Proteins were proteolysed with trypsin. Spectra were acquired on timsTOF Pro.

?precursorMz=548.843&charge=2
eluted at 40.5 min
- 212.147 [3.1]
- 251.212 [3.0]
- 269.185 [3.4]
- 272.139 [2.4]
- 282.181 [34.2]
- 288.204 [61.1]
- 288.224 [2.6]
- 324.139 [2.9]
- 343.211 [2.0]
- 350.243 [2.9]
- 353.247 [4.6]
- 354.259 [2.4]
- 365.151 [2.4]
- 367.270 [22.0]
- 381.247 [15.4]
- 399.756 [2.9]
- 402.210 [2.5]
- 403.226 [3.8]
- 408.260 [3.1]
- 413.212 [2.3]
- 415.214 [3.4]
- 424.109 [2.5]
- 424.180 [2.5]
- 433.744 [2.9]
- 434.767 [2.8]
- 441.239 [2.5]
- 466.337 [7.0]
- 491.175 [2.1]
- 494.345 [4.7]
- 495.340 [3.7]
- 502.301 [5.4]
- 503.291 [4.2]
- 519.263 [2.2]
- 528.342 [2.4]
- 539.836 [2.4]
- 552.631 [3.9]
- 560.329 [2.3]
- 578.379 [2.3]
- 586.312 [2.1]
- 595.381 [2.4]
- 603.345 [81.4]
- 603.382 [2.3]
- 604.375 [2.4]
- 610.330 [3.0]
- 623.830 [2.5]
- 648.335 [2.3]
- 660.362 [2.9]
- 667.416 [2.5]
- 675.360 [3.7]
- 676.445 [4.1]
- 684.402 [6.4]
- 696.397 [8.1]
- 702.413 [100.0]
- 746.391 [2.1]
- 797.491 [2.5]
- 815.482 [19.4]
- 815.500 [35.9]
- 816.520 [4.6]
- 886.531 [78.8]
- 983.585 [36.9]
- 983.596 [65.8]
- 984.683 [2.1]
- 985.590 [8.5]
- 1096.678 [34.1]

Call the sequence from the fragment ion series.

The precursor appears at m/z 548.843 with charge 2+; its neutral mass is 1095.671 Da.

y ladder, starting at 19.018 for water plus a proton, read from the C-terminus:
y2 288.204: +269.186 = possibly L/I + R
y3 403.226: +115.022 = D
y4 502.301: +99.075 = V
y5 603.345: +101.044 = T
y6 702.413: +99.068 = V
y7 815.500: +113.087 = L/I
y8 886.531: +71.031 = A
y9 983.585: +97.054 = P
The gap from the last y ion to the whole peptide (MH+) is 113.09, which corresponds to L/I

b series, N-terminal residue first, counted from a proton (1.007):
b 282.181: +281.174 = a gap, left open
b 595.381: +313.200 = a gap, left open

Result: LPALVTVD(269.186 Da), incomplete where a mass is shown. L stands for leucine or isoleucine, which have the same mass.

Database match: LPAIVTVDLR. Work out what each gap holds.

- LR: calculated 269.185, observed 269.186
The peptide's calculated mass is 1095.665 Da.

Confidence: 99%
Interpreted peaks: 702.41 y6, 603.35 y5, 886.53 y8, 288.20 y2, 983.59 y9, 815.50 y7, 282.18 b3, 1096.68 prec, 381.25 internal PAIV, 684.40 y6-H2O, 502.30 y4, 676.45 b7-H2O, 403.23 y3, 408.26 y7++, 434.77 y8-H2O++, 797.49 y7-H2O, 595.38 b6, 539.84 prec-H2O++, 586.31 y5-NH3